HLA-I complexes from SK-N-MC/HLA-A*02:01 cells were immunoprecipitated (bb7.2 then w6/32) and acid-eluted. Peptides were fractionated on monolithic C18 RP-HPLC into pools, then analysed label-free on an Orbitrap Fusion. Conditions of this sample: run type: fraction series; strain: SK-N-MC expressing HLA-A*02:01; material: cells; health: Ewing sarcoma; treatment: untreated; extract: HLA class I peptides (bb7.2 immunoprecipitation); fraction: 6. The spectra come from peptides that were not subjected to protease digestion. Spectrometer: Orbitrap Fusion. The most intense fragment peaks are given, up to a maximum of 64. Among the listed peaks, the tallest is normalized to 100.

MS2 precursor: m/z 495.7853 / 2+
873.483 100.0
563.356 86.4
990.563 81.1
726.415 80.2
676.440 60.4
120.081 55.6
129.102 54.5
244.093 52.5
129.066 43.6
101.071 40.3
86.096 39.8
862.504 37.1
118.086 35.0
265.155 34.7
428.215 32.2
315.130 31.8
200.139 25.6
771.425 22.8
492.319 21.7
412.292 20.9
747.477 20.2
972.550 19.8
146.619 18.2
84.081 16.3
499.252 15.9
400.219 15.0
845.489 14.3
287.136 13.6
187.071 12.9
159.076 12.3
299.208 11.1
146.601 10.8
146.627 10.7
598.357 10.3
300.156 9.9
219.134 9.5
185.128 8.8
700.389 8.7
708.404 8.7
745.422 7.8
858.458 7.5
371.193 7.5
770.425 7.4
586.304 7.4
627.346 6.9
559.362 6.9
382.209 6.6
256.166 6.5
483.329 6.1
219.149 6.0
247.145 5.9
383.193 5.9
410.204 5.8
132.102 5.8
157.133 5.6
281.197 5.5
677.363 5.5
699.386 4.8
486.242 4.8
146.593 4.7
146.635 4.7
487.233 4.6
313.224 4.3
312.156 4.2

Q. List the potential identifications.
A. GADALAKVFV [confident]

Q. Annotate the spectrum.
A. 84.081 [imm. K-NH3], 86.096 [imm. L/I], 101.071 [a2], 118.086 [y1], 120.081 [imm. F], 129.066 [b2], 157.133 [int. AL-CO], 159.076 [int. AD-CO], 185.128 [int. AL], 187.071 [int. AD], 200.139 [int. AK], 244.093 [b3], 247.145 [y2-H2O], 256.166 [int. ALA], 265.155 [y2], 287.136 [a4], 299.208 [int. AKV], 300.156 [int. DAL], 313.224 [int. LAK], 315.130 [b4], 371.193 [int. ADAL], 400.219 [a5], 410.204 [b5-H2O], 412.292 [int. LAKV], 428.215 [b5], 492.319 [y4], 499.252 [b6], 563.356 [y5], 627.346 [b7], 676.440 [y6], 708.404 [b8-H2O], 726.415 [b8], 747.477 [y7], 845.489 [a9], 862.504 [y8], 873.483 [b9], 990.563 [p]

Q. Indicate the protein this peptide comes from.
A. Striatin-3 (STRN3, Q13033), residues 788 to 797 (shared; other genes: 2).

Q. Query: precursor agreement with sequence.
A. The m/z calculates to 495.7846, so the error is +1.5 ppm.

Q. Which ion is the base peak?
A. m/z 873.483 = b9; the first 9 residues (GADALAKVF), charge 1+.